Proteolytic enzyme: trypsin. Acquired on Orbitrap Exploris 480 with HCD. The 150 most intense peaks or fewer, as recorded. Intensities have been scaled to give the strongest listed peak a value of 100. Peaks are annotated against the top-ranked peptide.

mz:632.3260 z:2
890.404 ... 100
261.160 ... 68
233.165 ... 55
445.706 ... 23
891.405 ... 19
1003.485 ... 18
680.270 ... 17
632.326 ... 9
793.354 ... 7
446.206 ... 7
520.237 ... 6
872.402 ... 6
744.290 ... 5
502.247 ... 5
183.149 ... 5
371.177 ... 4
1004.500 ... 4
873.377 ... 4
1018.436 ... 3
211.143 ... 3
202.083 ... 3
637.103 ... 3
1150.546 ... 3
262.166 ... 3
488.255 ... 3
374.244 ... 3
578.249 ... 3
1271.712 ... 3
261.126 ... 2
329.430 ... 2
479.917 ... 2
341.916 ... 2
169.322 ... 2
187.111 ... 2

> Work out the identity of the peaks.
183.15 [int(IP-CO)]; 202.08 [int(SN)]; 211.14 [int(IP)]; 233.17 [a2]; 261.16 [b2]; 371.18 [int(PLC[+57.0215])]; 374.24 [b3]; 445.71 [y8^2+]; 446.21 [y8^2+ M+1]; 502.25 [y9^2+]; 520.24 [y5]; 632.33 [parent^2+]; 680.27 [y6]; 793.35 [y7]; 872.40 [y8-H2O]; 873.38 [y8-NH3]; 890.40 [y8]; 891.41 [y8 M+1]; 1003.49 [y9]; 1150.55 [y10]

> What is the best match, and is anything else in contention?
IFIPLC[+57.0215]GSNDK (high)